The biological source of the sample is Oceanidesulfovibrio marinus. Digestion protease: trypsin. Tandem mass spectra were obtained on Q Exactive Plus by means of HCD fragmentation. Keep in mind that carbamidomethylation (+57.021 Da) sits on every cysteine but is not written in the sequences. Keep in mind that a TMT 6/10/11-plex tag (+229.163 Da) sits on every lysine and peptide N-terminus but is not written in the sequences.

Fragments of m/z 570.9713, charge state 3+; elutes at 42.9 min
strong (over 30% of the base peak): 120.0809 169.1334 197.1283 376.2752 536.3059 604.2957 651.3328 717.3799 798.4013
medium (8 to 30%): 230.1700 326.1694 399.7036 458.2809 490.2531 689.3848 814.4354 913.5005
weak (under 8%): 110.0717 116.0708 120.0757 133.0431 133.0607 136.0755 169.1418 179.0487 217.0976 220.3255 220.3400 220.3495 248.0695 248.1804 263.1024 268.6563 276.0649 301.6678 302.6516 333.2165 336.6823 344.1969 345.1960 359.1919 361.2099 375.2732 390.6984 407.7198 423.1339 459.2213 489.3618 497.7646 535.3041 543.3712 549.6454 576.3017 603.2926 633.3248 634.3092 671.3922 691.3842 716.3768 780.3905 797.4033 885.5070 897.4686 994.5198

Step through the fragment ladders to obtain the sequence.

The precursor, m/z 570.9713 with charge state 3+, has neutral mass 1709.892 Da.

For the y series, read from the C-terminus and start from water plus a proton (19.018):
y1 376.2752: +357.2574 = K(+229.16)
y2 536.3059: +160.0307 = C(+57.02)
y3 651.3328: +115.0269 = maybe D
y4 798.4013: +147.0685 = F
y5 897.4686: +99.0673 = V
y6 994.5198: +97.0512 = P
Remaining mass between the last y ion and MH+: 716.38 = an unresolved gap

b ions: N-terminus first, starting mass one proton (1.007):
b1 361.2099: +360.2026 = M with the terminal +229.16
b2 490.2531: +129.0432 = E
b3 604.2957: +114.0426 = N
b4 717.3799: +113.0842 = L/I
b5 814.4354: +97.0555 = P
b6 913.5005: +99.0651 = V

From these steps alone: MENLPVF{115.0269}CK. L is written for L/I.

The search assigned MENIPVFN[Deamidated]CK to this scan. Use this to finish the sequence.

115.0269 Da is N[Deamidated], whose residues add up to 115.027.
The peptide's calculated mass is 1709.889 Da.

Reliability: very strong, 99%
Ion assignments: b3 (604.2957), b4 (717.3799), imm F (120.0809), y3 (651.3328), y2 (536.3059), y4 (798.4013), y1 (376.2752), internal PV-CO (169.1334), internal PV (197.1283), a4 (689.3848), b6 (913.5005), y4^2+ (399.7036), whole tag (230.1700), b2 (490.2531), b5 (814.4354), y3^2+ (326.1694), a3 (576.3017), b1 (361.2099), a6 (885.5070), y5 (897.4686), y6 (994.5198), y6^2+ (497.7646), internal FN[Deamidated] (263.1024), internal N[Deamidated]C (276.0649), y3-H2O (633.3248), internal PVF (344.1969), y4-H2O (780.3905), internal N[Deamidated]C-CO (248.0695), y2^2+ (268.6563), y3-NH3 (634.3092), internal FN[Deamidated]C (423.1339), internal PVFN[Deamidated] (459.2213), b5-NH3 (797.4033), imm C(cam) (133.0431), a1 (333.2165)